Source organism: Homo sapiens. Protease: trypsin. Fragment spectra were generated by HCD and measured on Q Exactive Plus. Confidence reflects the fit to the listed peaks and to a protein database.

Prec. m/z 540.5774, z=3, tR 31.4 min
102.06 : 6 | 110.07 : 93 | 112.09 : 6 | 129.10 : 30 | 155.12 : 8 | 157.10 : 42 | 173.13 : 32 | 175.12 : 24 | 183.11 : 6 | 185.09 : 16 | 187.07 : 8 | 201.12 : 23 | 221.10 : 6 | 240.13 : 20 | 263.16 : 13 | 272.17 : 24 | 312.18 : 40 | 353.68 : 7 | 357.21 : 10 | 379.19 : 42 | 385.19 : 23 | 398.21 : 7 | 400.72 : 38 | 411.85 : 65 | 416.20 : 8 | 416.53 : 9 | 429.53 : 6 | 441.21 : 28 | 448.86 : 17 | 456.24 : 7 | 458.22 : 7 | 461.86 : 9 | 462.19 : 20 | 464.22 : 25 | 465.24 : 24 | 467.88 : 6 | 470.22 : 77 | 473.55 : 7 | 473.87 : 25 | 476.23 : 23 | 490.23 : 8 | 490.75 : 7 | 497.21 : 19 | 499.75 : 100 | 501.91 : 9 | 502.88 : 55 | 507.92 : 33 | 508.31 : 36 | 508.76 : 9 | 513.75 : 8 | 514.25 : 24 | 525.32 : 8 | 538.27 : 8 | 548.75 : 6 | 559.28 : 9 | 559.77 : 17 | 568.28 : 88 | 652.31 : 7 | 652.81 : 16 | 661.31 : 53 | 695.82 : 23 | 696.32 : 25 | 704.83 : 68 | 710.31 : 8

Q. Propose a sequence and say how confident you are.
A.
1) LSGEHS[+79.9663]ESSTPRPR, very likely, 95%

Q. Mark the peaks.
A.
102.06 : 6 [imm. E] | 110.07 : 93 [imm. H] | 112.09 : 6 [imm. R-17] | 129.10 : 30 [unknown] | 155.12 : 8 [unknown] | 157.10 : 42 [unknown] | 173.13 : 32 [a2] | 175.12 : 24 [y1] | 183.11 : 6 [b2-18] | 185.09 : 16 [unknown] | 187.07 : 8 [int GE] | 201.12 : 23 [b2] | 221.10 : 6 [unknown] | 240.13 : 20 [b3-18] | 263.16 : 13 [y4^2] | 272.17 : 24 [y2] | 312.18 : 40 [unknown] | 353.68 : 7 [unknown] | 357.21 : 10 [y6^2] | 379.19 : 42 [unknown] | 385.19 : 23 [unknown] | 398.21 : 7 [unknown] | 400.72 : 38 [y7^2] | 411.85 : 65 [unknown] | 416.20 : 8 [unknown] | 416.53 : 9 [unknown] | 429.53 : 6 [unknown] | 441.21 : 28 [unknown] | 448.86 : 17 [unknown] | 456.24 : 7 [y8-18^2] | 458.22 : 7 [unknown] | 461.86 : 9 [unknown] | 462.19 : 20 [unknown] | 464.22 : 25 [unknown] | 465.24 : 24 [y8^2] | 467.88 : 6 [unknown] | 470.22 : 77 [unknown] | 473.55 : 7 [unknown] | 473.87 : 25 [y12^3] | 476.23 : 23 [unknown] | 490.23 : 8 [unknown] | 490.75 : 7 [unknown] | 497.21 : 19 [unknown] | 499.75 : 100 [y9-98^2] | 501.91 : 9 [unknown] | 502.88 : 55 [y13^3] | 507.92 : 33 [p-98^3] | 508.31 : 36 [y4-17] | 508.76 : 9 [unknown] | 513.75 : 8 [unknown] | 514.25 : 24 [unknown] | 525.32 : 8 [y4] | 538.27 : 8 [unknown] | 548.75 : 6 [y9^2] | 559.28 : 9 [unknown] | 559.77 : 17 [unknown] | 568.28 : 88 [y10-98^2] | 652.31 : 7 [unknown] | 652.81 : 16 [unknown] | 661.31 : 53 [y12-98^2] | 695.82 : 23 [unknown] | 696.32 : 25 [unknown] | 704.83 : 68 [y13-98^2] | 710.31 : 8 [y12^2]